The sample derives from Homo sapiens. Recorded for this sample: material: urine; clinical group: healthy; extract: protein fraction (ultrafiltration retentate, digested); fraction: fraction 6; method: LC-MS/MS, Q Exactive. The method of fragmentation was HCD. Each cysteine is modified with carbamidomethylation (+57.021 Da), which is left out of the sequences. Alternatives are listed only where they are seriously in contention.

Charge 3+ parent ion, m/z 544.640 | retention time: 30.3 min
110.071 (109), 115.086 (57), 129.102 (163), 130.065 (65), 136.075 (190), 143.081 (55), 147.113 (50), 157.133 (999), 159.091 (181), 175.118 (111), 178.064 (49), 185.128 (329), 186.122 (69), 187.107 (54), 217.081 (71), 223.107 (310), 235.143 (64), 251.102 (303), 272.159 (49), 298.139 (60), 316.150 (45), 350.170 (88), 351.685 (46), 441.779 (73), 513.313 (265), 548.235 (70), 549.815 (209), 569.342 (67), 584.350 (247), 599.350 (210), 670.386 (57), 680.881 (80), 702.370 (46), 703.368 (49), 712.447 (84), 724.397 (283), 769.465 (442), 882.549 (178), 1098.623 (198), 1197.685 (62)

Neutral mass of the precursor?
1630.898 Da; that is (m/z − 1.00728) times 3.

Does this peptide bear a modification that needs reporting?
Negative.

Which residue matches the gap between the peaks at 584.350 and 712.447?
The spacing comes out at 128.097. That corresponds to lysine (K), residue mass 128.095.

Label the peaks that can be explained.
imm(Y): 136.075
a2: 157.133
y1: 175.118
b2: 185.128
int(GK): 186.122
int(VS): 187.107
int(SE): 217.081
int(SY-CO): 223.107
int(SY): 251.102
b3: 272.159
int(VSE-H2O): 298.139
int(VSE): 316.150
int(SYV): 350.170
y8(2+): 441.779
y4: 513.313
y10(2+): 549.815
y5: 584.350
y11(2+): 599.350
y12(2+): 680.881
y6: 712.447
y13(2+): 724.397
y7: 769.465
y8: 882.549
y10: 1098.623
y11: 1197.685

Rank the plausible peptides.
ALSYVSEIGKAPLQR
Posterior probability: 99%

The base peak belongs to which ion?
m/z 157.133 represents a2, namely the first 2 residues (AL), charge 1+, minus CO.

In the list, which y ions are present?
y1, y4, y5, y6, y7, y8, y10, y11, y12 and y13.

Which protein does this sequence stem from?
BPI fold-containing family B member 2 (BPIFB2, Q8N4F0), residues 33 to 47.

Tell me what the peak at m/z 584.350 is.
The annotation at m/z 584.350 is y5, which stands for the last 5 residues (APLQR), charge 1+.